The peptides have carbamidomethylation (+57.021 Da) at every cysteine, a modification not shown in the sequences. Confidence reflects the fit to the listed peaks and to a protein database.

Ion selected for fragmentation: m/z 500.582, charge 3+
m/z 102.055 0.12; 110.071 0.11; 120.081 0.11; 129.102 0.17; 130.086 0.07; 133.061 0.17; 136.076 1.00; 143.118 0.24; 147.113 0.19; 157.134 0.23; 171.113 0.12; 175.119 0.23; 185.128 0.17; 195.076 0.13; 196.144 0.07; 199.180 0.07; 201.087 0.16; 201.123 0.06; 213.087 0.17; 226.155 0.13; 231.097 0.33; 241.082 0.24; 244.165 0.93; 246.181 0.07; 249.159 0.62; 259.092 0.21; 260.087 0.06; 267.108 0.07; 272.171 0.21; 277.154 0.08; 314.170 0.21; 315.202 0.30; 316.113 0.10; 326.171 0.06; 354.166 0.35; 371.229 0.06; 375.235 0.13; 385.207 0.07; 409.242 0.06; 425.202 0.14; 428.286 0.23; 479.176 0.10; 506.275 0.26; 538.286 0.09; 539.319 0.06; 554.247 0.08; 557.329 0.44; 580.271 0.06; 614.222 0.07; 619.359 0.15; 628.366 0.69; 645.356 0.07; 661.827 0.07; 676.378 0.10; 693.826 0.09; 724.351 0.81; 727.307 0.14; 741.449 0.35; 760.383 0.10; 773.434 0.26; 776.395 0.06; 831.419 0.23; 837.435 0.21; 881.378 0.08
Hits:
1. IAEHEM[Oxidation]PGLMSLR (confidence 99%)
Share of listed intensity explained: 19% | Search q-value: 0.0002 | Protein match: Adenosylhomocysteinase (ahcY, P9WGV3) | Residues: 38-50 | Taxon: Mycobacterium tuberculosis | Measured neutral mass: 1498.724 Da
Explained peaks: 175.119 y1, 375.235 y3, 506.275 y4, 619.359 y5, 676.378 y6, 773.434 y7, 693.826 y12(2+), 185.128 b2, 314.170 b3, 580.271 b5, 727.307 b6, 881.378 b8, 661.827 y12-CH4SO(2+), 554.247 b10-H2O(2+), 157.134 a2, 102.055 imm(E), 110.071 imm(H)
Looks chimeric with: EELAELAPK (2+), giving 147.113 y1, 244.165 y2, 259.092 b2, 315.202 y3, 428.286 y4, 557.329 y5, 628.366 y6, 741.449 y7

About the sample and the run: Organisms in this study: Homo sapiens and Mycobacterium tuberculosis H37Rv. Sample conditions: material: exhaled breath condensate; extract: total protein, trypsin digest. Digestion of the proteins employed trypsin. Mass spectrometer: Q Exactive HF-X.